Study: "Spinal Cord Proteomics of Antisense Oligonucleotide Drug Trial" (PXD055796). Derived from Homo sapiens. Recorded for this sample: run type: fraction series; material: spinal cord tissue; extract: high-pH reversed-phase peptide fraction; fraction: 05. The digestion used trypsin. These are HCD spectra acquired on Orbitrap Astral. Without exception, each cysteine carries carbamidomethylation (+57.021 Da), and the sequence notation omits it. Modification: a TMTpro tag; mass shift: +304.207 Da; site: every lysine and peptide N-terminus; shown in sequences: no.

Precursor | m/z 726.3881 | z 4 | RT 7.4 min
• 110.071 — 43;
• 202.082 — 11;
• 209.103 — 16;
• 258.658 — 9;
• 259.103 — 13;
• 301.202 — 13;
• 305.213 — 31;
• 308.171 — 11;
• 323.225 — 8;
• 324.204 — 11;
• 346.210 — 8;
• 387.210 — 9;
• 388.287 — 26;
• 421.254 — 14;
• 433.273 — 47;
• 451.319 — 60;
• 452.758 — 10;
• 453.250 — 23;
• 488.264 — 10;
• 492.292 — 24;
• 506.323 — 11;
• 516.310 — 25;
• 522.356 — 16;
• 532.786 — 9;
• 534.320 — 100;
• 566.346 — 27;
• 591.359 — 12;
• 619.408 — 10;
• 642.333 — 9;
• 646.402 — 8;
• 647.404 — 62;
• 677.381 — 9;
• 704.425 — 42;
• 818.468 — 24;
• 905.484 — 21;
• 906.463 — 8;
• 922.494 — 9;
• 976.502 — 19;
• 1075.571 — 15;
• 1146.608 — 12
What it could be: {"QTIGNSCGTIGLIHAVAN(-nh3)NQDK": "very weak, 25%", "QTIGNSCGTIGLIHAVANN(-nh3)QDK": "very weak, 25%", "QTIGNSCGTIGLIHAVANNQ(-nh3)DK": "very weak, 20%"}
Fragment ions for the leading candidate:
• 110.071 — 43 (immonium H);
• 202.082 — 11 (internal-NS);
• 209.103 — 16 (internal-HA);
• 258.658 — 9 (none);
• 259.103 — 13 (internal-GNS);
• 301.202 — 13 (none);
• 305.213 — 31 (tag ion);
• 308.171 — 11 (internal-HAV);
• 323.225 — 8 (none);
• 324.204 — 11 (none);
• 346.210 — 8 (none);
• 387.210 — 9 (none);
• 388.287 — 26 (none);
• 421.254 — 14 (internal-GLIH);
• 433.273 — 47 (b1);
• 451.319 — 60 (y1);
• 452.758 — 10 (none);
• 453.250 — 23 (none);
• 488.264 — 10 (none);
• 492.292 — 24 (none);
• 506.323 — 11 (a2);
• 516.310 — 25 (b2-H2O);
• 522.356 — 16 (none);
• 532.786 — 9 (none);
• 534.320 — 100 (b2);
• 566.346 — 27 (y2);
• 591.359 — 12 (none);
• 619.408 — 10 (a3);
• 642.333 — 9 (y9++);
• 646.402 — 8 (none);
• 647.404 — 62 (b3);
• 677.381 — 9 (y3-NH3);
• 704.425 — 42 (b4);
• 818.468 — 24 (b5);
• 905.484 — 21 (none);
• 906.463 — 8 (none);
• 922.494 — 9 (none);
• 976.502 — 19 (y6);
• 1075.571 — 15 (y7);
• 1146.608 — 12 (y8)